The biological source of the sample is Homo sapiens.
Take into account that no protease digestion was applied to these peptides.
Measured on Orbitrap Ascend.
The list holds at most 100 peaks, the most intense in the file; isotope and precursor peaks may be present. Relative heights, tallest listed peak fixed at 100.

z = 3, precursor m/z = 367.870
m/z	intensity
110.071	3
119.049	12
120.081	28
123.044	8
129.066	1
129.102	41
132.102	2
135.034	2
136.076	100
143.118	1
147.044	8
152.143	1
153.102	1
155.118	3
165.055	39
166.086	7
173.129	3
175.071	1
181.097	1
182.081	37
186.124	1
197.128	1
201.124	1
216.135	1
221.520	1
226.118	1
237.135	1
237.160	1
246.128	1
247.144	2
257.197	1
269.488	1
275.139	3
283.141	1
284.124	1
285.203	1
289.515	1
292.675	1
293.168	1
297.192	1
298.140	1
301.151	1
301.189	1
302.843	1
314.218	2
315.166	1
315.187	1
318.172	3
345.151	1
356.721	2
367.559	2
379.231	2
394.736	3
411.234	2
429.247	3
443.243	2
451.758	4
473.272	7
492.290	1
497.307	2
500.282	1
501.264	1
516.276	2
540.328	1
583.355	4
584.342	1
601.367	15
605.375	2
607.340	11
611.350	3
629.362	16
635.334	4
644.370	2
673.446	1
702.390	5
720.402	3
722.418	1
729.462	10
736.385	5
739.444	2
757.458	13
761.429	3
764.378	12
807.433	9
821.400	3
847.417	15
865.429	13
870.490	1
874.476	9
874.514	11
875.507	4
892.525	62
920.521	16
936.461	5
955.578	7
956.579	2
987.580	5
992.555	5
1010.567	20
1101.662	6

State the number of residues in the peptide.
Residue count: 9.

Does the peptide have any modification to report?
Negative.

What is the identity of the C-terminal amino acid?
That is tyrosine (Y).

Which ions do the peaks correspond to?
136.076 imm Y, 892.525 a(8)+, 182.081 y(1)+, 920.521 b(8)+, 629.362 b(6)+, 601.367 a(6)+, 757.458 b(7)+, 729.462 a(7)+, 451.758 b(8)-H2O++, 611.350 b(6)-H2O+, 314.218 b(3)+, 739.444 b(7)-H2O+, 379.231 b(7)++, 516.276 b(5)+, 186.124 b(2)+, 315.187 b(6)++, 297.192 b(3)-NH3+

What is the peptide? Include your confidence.
KGKSDIKYY [0.98]

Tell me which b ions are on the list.
b2, b3, b5, b6, b7 and b8.

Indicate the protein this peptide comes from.
Complement factor H-related protein 4 (CFHR4, Q92496), residues 531 to 539.

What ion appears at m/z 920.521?
Ion b(8)+ is the peak at m/z 920.521: the first 8 residues (KGKSDIKY), charge 1+.

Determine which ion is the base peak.
mz=136.076; ion=imm Y; description=the immonium ion of tyrosine